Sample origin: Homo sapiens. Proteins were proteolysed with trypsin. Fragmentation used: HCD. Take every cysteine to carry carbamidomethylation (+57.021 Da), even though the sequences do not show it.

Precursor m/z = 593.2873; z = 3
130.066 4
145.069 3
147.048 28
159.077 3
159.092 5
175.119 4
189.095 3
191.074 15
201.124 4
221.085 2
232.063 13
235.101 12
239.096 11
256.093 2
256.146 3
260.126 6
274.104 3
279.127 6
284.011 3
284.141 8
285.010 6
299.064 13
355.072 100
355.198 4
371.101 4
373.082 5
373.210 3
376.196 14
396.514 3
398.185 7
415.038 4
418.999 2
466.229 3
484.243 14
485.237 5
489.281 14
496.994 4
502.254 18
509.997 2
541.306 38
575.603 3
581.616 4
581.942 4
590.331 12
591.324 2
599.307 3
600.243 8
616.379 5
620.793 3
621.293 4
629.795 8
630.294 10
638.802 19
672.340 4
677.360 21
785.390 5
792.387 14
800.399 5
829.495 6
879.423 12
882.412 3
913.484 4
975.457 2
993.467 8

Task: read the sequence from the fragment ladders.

For the precursor at m/z 593.2873 in charge state 3+, the neutral mass is 1776.840 Da.

y series, read from the C-terminus, beginning at water plus a proton (19.018):
y1 175.119: +156.101 = R
y3 376.196: +201.077 = possibly N + S
y4 489.281: +113.085 = L/I
y5 590.331: +101.050 = T
y6 677.360: +87.029 = S
y7 792.387: +115.027 = D
y8 879.423: +87.036 = S
y9 993.467: +114.044 = N
Remaining mass between the last y ion and MH+: 784.38 = a stretch that the mass alone does not identify

b ions, from the N-terminus, starting at a proton (1.007):
b2 159.077: +158.070 = possibly A + S, or G + T
b3 260.126: +101.049 = T
b4 373.210: +113.084 = L/I
b5 502.254: +129.044 = perhaps E
b6 599.307: +97.053 = P
b7 785.390: +186.083 = W

Reading, N- to C-terminus: <158.070>TL<129.044>PWNSDSTL<201.077>R (unresolved stretches are given as masses). Leu and Ile weigh the same, so both are written L.

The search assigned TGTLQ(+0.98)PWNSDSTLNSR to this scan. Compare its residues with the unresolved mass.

158.070 Da is TG, whose residues add up to 158.069.
129.044 Da is Q(+0.98), whose residues add up to 129.043.
201.077 Da is NS, whose residues add up to 201.075.
Whole peptide: calculated 1776.828 Da, measured 1776.840.

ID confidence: 99%
Peak labels: {"677.36": "y(6)", "638.80": "y(11)(2+)", "502.25": "b(5)", "484.24": "b(5)-H2O", "792.39": "y(7)", "376.20": "y(3)", "489.28": "y(4)", "879.42": "y(8)", "590.33": "y(5)", "630.29": "y(11)-NH3(2+)", "600.24": "internal PWNSD", "629.80": "y(11)-H2O(2+)", "993.47": "y(9)", "398.19": "internal PWN", "260.13": "b(3)", "159.09": "imm(W)", "785.39": "b(7)", "175.12": "y(1)", "355.20": "b(4)-H2O", "882.41": "b(8)-NH3", "599.31": "b(6)", "373.21": "b(4)", "159.08": "b(2)", "975.46": "y(9)-H2O"}